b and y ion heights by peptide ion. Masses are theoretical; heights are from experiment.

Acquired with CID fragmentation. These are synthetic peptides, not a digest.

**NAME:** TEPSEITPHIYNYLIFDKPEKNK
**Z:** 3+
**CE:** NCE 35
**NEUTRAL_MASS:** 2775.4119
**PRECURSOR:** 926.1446
#Product m/z	int [%]	ion
261.156	1	y2+
308.177	1	y5++
328.150	1	b3+
372.224	5	y6++
389.251	2	y3+
415.182	2	b4+
503.272	2	y8++
518.293	1	y4+
544.225	5	b5+
553.280	1	b10++
615.346	6	y5+
616.356	4	y10++
634.812	1	b11++
657.309	11	b6+
743.441	24	y6+
758.357	8	b7+
773.365	4	b13++
829.907	2	b14++
836.441	33	y13++
855.409	3	b8+
858.468	4	y7+
892.983	6	y14++
959.983	3	b16++
961.512	10	y15++
992.468	2	b9+
1005.536	5	y8+
1010.039	100	y16++
1060.562	93	y17++
1081.544	3	b18++
1105.552	2	b10+
1117.104	69	y18++
1118.620	34	y9+
1181.626	19	y19++
1225.142	26	y20++
1231.704	2	y10+
1258.639	4	b21++
1268.616	3	b11+
1315.661	3	b22++
1382.659	1	b12+
1508.811	1	y12+
1545.722	1	b13+
1671.874	1	y13+
1771.890	1	b15+
1918.958	1	b16+

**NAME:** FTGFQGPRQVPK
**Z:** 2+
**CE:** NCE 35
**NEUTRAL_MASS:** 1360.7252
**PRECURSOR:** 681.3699
#Product m/z	int [%]	ion
244.166	22	y2+
249.123	2	b2+
306.145	2	b3+
343.234	2	y3+
391.238	1	y7++
446.227	1	b8++
453.213	3	b4+
455.267	1	y8++
471.293	11	y4+
510.257	4	b9++
528.801	2	y9++
557.312	14	y10++
559.791	3	b10++
581.272	3	b5+
607.836	11	y11++
638.293	2	b6+
724.446	4	y6+
735.346	1	b7+
781.468	15	y7+
891.447	4	b8+
909.526	7	y8+
1019.506	5	b9+
1056.595	1	y9+
1113.616	4	y10+
1118.574	100	b10+
1214.664	1	y11+
1215.627	1	b11+

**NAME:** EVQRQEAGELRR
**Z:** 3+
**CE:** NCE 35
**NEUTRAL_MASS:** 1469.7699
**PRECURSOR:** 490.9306
#Product m/z	int [%]	ion
166.114	1	y2++
175.119	12	y1+
222.656	33	y3++
229.118	1	b2+
287.177	1	y4++
315.688	5	y5++
321.172	1	b5++
331.220	2	y2+
351.206	100	y6++
357.177	1	b3+
385.693	2	b6++
415.728	5	y7++
444.304	4	y3+
479.757	24	y8++
513.278	3	b4+
514.244	2	b9++
557.807	2	y9++
573.347	1	y4+
621.837	7	y10++
630.368	4	y5+
641.337	5	b5+
648.836	19	b11++
671.371	2	y11++
701.405	2	y6+
770.379	26	b6+
830.448	1	y7+
841.416	1	b7+
898.438	2	b8+
1027.480	8	b9+
1140.564	1	b10+
1296.666	1	b11+

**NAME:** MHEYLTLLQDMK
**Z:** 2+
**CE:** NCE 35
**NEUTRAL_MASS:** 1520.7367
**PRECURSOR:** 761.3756
#Product m/z	int [%]	ion
269.107	43	b2+
278.153	15	y2+
374.207	2	y6++
388.176	2	b6++
393.180	9	y3+
398.149	37	b3+
481.273	3	y8++
501.260	3	b8++
521.239	16	y4+
561.213	21	b4+
562.805	1	y9++
565.289	1	b9++
622.803	3	b10++
627.326	27	y10++
634.323	35	y5+
674.297	43	b5+
688.323	6	b11++
695.855	63	y11++
747.407	31	y6+
775.344	12	b6+
848.455	57	y7+
888.428	16	b7+
961.539	39	y8+
1001.512	27	b8+
1124.602	59	y9+
1129.571	15	b9+
1244.598	25	b10+
1253.645	100	y10+
1375.638	10	b11+
1390.703	3	y11+

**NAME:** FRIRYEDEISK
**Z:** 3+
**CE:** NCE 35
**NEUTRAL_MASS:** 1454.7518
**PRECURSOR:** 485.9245
#Product m/z	int [%]	ion
147.113	3	y1+
174.118	1	y3++
209.134	1	b3++
234.145	8	y2+
287.185	7	b4++
296.153	1	y5++
304.177	2	b2+
347.229	7	y3+
368.716	1	b5++
417.261	1	b3+
433.238	8	b6++
442.206	6	y7++
476.271	9	y4+
490.751	35	b7++
520.256	1	y8++
555.272	100	b8++
573.362	1	b4+
576.798	7	y9++
591.298	3	y5+
611.814	33	b9++
654.849	1	y10++
655.330	49	b10++
720.341	1	y6+
736.425	1	b5+
865.468	1	b6+
883.404	1	y7+
980.495	1	b7+
1039.505	1	y8+
1109.537	1	b8+
1152.589	1	y9+
1222.621	1	b9+

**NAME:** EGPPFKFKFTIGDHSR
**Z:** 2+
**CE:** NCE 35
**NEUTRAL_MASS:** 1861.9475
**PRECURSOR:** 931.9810
#Product m/z	int [%]	ion
262.151	1	y2+
284.124	1	b3+
381.177	5	b4+
399.210	87	y3+
466.255	1	b8++
466.733	1	y8++
514.237	5	y4+
528.245	5	b5+
571.258	21	y5+
590.313	1	b10++
656.340	4	b6+
668.362	4	y11++
675.366	1	b12++
684.342	13	y6+
732.880	1	b13++
741.896	2	y12++
785.390	54	y7+
790.423	6	y13++
801.409	2	b14++
803.409	7	b7+
838.949	100	y14++
844.925	3	b15++
867.460	100	y15++
932.458	2	y8+
1060.553	57	y9+
1078.572	5	b9+
1179.620	3	b10+
1207.622	73	y10+
1292.704	9	b11+
1335.717	28	y11+
1349.725	4	b12+
1464.752	42	b13+
1482.785	6	y12+
1579.838	12	y13+
1601.811	2	b14+
1676.891	1	y14+
1688.843	4	b15+

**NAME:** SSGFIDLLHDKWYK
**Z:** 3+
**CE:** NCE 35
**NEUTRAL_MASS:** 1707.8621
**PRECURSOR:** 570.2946
#Product m/z	int [%]	ion
175.071	3	b2+
232.093	1	b3+
248.631	1	y3++
310.176	1	y2+
312.679	1	y4++
370.192	1	y5++
379.161	2	b4+
438.722	1	y6++
485.753	1	b9++
492.245	1	b5+
495.264	1	y7++
496.255	1	y3+
543.267	1	b10++
551.806	7	y8++
607.272	1	b6+
607.314	1	b11++
609.319	8	y9++
624.350	1	y4+
665.861	24	y10++
700.354	1	b12++
720.356	1	b7+
739.377	12	y5+
739.396	12	y11++
767.906	100	y12++
781.886	1	b13++
811.422	7	y13++
833.440	1	b8+
876.436	1	y6+
970.499	1	b9+
989.520	1	y7+
1102.604	1	y8+

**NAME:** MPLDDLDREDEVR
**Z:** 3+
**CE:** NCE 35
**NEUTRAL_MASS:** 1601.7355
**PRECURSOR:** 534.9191
#Product m/z	int [%]	ion
175.119	2	y1+
202.119	1	y3++
229.101	3	b2+
274.187	13	y2+
324.153	1	y5++
342.185	5	b3+
402.204	5	y6++
403.230	3	y3+
457.212	3	b4+
478.729	3	b8++
516.259	15	y8++
518.257	4	y4+
543.250	1	b9++
572.238	4	b5+
573.773	7	y9++
600.764	3	b10++
631.286	21	y10++
647.299	1	y5+
665.285	15	b11++
685.323	1	b6+
687.828	57	y11++
714.819	2	b12++
736.355	100	y12++
800.349	2	b7+
803.401	1	y6+
918.428	1	y7+
956.451	1	b8+
1031.512	1	y8+
1200.520	1	b10+
1329.563	1	b11+

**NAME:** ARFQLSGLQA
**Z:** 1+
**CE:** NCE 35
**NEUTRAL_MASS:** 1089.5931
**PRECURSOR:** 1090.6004
#Product m/z	int [%]	ion
375.214	2	b3+
475.251	2	y5+
503.272	4	b4+
588.335	6	y6+
616.357	4	b5+
703.389	3	b6+
760.410	5	b7+
863.462	1	y8+
873.494	15	b8+
1001.553	33	b9+
1019.563	100	y9+

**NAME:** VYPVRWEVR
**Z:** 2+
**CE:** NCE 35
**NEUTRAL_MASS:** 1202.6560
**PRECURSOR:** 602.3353
#Product m/z	int [%]	ion
175.119	12	y1+
263.139	8	b2+
274.187	53	y2+
295.158	1	y4++
308.184	2	b5++
360.192	4	b3+
373.209	15	y5++
401.224	1	b6++
403.230	4	y3+
459.260	3	b4+
465.745	8	b7++
471.269	86	y7++
515.279	8	b8++
552.801	26	y8++
589.309	22	y4+
615.361	11	b5+
745.410	7	y5+
801.441	8	b6+
844.479	4	y6+
930.483	100	b7+
941.532	18	y7+
1029.552	46	b8+
1104.595	2	y8+